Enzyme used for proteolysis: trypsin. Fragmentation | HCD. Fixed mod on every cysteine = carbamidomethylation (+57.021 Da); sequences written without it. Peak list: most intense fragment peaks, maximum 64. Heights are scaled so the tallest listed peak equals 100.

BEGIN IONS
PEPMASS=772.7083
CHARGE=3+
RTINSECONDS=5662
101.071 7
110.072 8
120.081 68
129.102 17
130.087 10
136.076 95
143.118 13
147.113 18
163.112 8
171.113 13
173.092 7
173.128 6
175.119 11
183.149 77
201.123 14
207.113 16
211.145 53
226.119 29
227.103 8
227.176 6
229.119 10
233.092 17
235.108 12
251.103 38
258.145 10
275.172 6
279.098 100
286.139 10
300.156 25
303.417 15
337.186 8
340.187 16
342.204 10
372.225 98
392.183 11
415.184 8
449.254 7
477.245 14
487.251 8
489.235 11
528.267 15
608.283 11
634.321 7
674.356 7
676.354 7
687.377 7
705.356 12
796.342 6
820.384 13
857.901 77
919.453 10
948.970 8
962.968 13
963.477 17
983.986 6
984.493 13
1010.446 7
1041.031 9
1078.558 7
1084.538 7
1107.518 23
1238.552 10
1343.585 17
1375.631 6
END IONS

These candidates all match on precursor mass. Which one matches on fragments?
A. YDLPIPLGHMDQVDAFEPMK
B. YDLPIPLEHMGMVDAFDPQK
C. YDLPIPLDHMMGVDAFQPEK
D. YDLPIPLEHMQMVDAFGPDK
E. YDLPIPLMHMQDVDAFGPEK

The answer is B.

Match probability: 99%
Peak labels: imm(Q) = 101.07 | imm(H) = 110.07 | imm(F) = 120.08 | y1-H2O = 129.10 | y1-NH3 = 130.09 | imm(Y) = 136.08 | y1 = 147.11 | int. LP-CO = 183.15 | int. DL-CO = 201.12 | int. LP = 211.15 | int. PQ = 226.12 | int. DL = 229.12 | a2 = 251.10 | y2-NH3 = 258.15 | y2 = 275.17 | b2 = 279.10 | int. VDA = 286.14 | int. PLE = 340.19 | y3 = 372.23 | b3 = 392.18 | int. PLEH = 477.25 | y4 = 487.25 | b4 = 489.24 | int. PLEHM = 608.28 | y5 = 634.32 | y6 = 705.36 | y7 = 820.38 | y15++ = 857.90 | y8 = 919.45 | y17++ = 962.97 | y17++ isotope = 963.48 | b9 = 1078.56 | y10 = 1107.52 | y11 = 1238.55